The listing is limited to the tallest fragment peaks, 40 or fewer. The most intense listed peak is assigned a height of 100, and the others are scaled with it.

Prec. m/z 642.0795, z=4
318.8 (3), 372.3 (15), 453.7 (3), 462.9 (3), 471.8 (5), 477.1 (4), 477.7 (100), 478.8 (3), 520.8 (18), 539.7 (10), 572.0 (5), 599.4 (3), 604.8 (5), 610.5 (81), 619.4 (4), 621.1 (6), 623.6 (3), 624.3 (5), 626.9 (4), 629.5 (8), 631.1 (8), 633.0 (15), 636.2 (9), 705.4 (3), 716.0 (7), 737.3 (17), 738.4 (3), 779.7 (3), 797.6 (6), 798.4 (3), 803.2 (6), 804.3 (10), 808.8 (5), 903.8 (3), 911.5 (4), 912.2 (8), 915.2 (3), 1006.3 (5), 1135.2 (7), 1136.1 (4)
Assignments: y5 at 636.2, y5(2+) at 318.8, y6 +T at 737.3, y9 +GPD at 1006.3, y14(2+) at 912.2, b4(2+) at 372.3, b8(2+) at 716.0, b8(3+) at 477.7, b9(3+) +E at 520.8, b10(2+) +G at 808.8, b10(3+) at 539.7, b12(2+) +PD at 915.2, b12(3+) at 610.5, y6 iso1 at 738.4
Rank 1: (tmt)-LREDNK(tmt)TDEGPDTPSYNR (99%)
Molecular formula: C102[13C]8H175N29[15N]2O39; Monoisotopic mass: 2564.2873 Da; Precursor mass error: +0.6 ppm; Matched intensity: 68%; Source protein: Centrosomal protein of 170 kDa (CEP170, Q5SW79); Protein positions: 908-925; Precursor neutral mass: 2564.289 Da

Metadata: organism=Homo sapiens. Sample details: run type: fraction series; material: hiPSC-derived pancreatic endocrine cells and adult pancreatic islets (mixed in TMT pool); extract: basic pH reversed-phase peptide fraction. Enzyme used for proteolysis: trypsin. The measurements used Orbitrap Fusion as the mass spectrometer and CID for fragmentation. Fragment tolerance: 0.5 m/z.